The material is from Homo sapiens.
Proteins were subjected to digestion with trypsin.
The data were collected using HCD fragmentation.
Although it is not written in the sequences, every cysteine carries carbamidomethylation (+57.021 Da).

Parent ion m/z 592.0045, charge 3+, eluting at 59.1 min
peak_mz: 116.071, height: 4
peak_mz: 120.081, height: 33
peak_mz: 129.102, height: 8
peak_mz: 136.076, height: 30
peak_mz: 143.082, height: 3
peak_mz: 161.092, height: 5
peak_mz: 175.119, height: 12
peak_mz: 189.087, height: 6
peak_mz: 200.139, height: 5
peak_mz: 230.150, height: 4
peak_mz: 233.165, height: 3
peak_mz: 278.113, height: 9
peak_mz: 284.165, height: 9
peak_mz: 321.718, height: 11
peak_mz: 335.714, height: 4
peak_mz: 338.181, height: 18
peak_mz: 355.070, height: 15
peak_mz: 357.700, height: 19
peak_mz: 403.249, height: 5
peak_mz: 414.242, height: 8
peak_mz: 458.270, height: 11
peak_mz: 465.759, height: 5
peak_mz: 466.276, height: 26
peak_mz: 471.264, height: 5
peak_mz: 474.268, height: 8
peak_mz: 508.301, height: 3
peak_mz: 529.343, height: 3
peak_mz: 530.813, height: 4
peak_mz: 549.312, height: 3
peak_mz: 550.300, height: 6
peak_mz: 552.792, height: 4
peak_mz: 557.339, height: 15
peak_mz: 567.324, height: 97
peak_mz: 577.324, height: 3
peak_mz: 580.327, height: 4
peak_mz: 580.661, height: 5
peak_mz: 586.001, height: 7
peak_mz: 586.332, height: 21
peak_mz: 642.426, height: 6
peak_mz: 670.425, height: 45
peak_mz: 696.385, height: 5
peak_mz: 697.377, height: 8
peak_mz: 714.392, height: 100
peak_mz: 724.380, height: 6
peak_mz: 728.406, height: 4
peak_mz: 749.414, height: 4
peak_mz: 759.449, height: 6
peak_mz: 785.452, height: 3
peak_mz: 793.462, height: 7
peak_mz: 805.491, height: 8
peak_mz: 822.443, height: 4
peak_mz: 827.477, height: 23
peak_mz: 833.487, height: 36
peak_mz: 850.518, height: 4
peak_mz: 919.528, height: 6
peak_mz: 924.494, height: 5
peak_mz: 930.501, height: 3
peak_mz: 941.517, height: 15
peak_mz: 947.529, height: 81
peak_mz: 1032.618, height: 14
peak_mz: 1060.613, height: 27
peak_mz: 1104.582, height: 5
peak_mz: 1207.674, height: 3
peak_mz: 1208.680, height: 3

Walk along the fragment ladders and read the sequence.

Precursor (3+) at m/z 592.0045: neutral mass 1772.992 Da.

y fragments, read from the C-terminus, starting with one water and one proton (19.018):
y1 175.119: +156.101 = R
y2 338.181: +163.062 = Y
y3 466.276: +128.095 = K
y4 567.324: +101.048 = T
y5 714.392: +147.068 = F
y6 827.477: +113.085 = L/I
y7 941.517: +114.040 = N
y8 1104.582: +163.065 = Y
What remains between the final y ion and the whole peptide (MH+)? 669.42 = residues left unassigned

b ions in order from the N-terminus, measured from a proton (1.007):
b2 189.087: +188.080 = perhaps G + M, or S + T (order unknown)
b4 458.270: +269.183 = perhaps L/I + R (order unknown)
b5 557.339: +99.069 = V
b6 670.425: +113.086 = L/I
b7 833.487: +163.062 = Y
b8 947.529: +114.042 = N
b9 1060.613: +113.084 = L/I
b10 1207.674: +147.061 = F

Reading, N- to C-terminus: <188.080><269.183>VLYNLFTKYR (unresolved stretches are given as masses). Each L may be isoleucine.

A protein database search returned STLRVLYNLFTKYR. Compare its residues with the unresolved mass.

188.080: ST, 188.080 by calculation
269.183: LR, 269.185 by calculation
The peptide's calculated mass is 1772.994 Da.

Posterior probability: 99%
Annotation:
imm F 120.081
imm Y 136.076
a2+ 161.092
y1+ 175.119
b2+ 189.087
internal TK 230.150
internal YN 278.113
y4++ 284.165
b6++ 335.714
y2+ 338.181
y5++ 357.700
y6++ 414.242
b4+ 458.270
b8-NH3++ 465.759
y3+ 466.276
y7++ 471.264
b8++ 474.268
a5+ 529.343
b9++ 530.813
y4-H2O+ 549.312
y4-NH3+ 550.300
y8++ 552.792
b5+ 557.339
y4+ 567.324
p-H2O+++ 586.001
p-NH3+++ 586.332
a6+ 642.426
b6+ 670.425
y5-H2O+ 696.385
y5+ 714.392
y11-NH3++ 728.406
y12++ 793.462
a7+ 805.491
y6+ 827.477
b7+ 833.487
y7-NH3+ 924.494
b8-NH3+ 930.501
y7+ 941.517
b8+ 947.529
a9+ 1032.618
b9+ 1060.613
y8+ 1104.582
b10+ 1207.674
b10+ isotope 1208.680